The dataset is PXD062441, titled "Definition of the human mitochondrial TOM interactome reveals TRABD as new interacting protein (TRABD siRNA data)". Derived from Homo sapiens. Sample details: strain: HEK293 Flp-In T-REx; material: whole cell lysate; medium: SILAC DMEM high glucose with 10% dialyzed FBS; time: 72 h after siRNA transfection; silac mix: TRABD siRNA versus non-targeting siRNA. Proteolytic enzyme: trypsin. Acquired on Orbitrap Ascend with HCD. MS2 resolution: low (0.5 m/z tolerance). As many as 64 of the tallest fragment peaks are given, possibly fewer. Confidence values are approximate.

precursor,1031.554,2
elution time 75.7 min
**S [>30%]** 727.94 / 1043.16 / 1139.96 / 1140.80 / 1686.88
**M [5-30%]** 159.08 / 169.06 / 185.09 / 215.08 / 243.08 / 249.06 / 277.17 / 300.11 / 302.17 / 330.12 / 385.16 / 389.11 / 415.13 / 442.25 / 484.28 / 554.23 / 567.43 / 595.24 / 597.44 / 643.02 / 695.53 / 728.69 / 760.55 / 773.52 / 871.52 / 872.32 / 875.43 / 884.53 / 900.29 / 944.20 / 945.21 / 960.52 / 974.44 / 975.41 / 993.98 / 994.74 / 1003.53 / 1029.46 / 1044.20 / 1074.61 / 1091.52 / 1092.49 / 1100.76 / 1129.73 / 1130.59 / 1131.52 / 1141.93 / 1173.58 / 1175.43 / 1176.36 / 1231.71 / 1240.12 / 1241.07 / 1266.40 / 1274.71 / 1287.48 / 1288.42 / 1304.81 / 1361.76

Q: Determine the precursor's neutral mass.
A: 2061.093 Da, from (m/z − 1.00728) × 2.

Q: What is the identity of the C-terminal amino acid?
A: Arginine, written R.

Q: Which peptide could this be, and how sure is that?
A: YLVPSDITVAQFMWIIR(+10) [confident, 99%]

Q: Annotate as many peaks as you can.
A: 185.09 y1, 597.44 y4, 875.43 y6, 1003.53 y7, 1074.61 y8, 1173.58 y9, 1274.71 y10, 1686.88 y14, 277.17 b2, 884.53 y15-H2O 2+, 871.52 b8-H2O, 249.06 a2, 960.52 a9, 159.08 imm(W)